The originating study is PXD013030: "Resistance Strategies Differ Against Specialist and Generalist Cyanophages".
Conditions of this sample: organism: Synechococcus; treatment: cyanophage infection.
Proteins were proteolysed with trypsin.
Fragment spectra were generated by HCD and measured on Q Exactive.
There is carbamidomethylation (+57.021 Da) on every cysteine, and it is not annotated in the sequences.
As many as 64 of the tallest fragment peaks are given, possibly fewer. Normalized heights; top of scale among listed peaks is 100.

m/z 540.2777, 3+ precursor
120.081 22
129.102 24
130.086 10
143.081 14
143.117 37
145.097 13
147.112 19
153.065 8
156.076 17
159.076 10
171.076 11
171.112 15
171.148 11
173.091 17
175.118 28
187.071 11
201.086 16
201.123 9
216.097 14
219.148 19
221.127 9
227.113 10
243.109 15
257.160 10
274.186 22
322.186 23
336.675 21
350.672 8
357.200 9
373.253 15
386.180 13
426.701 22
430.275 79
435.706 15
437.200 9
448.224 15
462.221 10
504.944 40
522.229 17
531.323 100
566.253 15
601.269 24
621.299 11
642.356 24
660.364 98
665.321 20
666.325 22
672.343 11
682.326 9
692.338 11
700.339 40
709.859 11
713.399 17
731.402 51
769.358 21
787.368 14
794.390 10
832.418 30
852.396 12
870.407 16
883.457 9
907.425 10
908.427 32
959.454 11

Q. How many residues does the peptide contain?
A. It contains 16 residues.

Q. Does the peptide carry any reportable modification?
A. No reportable modification.

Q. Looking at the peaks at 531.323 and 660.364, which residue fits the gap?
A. The residue mass of glutamate (E) is 129.043, which matches the gap of 129.041.

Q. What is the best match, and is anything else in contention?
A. TFHTGGVSTAETGVVR
Assignment confidence: 99%
Could also be: none close

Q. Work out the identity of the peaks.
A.
175.118 → y1
274.186 → y2
373.253 → y3
430.275 → y4
531.323 → y5
660.364 → y6
731.402 → y7
386.180 → b3
601.269 → b6
700.339 → b7
350.672 → b7 2+
787.368 → b8
959.454 → b10
257.160 → y2-NH3
642.356 → y6-H2O
357.200 → y7-H2O 2+
682.326 → b7-H2O
769.358 → b8-H2O
870.407 → b9-H2O
435.706 → b9-H2O 2+
221.127 → a2
672.343 → a7
145.097 → internal TA-CO
159.076 → internal TG
173.091 → internal TA
201.086 → internal AE
216.097 → internal TGG
120.081 → immonium F

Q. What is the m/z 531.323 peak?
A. Ion: y5. m/z: 531.323. Corresponds to the last 5 residues (TGVVR), charge 1+.

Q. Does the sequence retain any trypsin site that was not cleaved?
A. None present.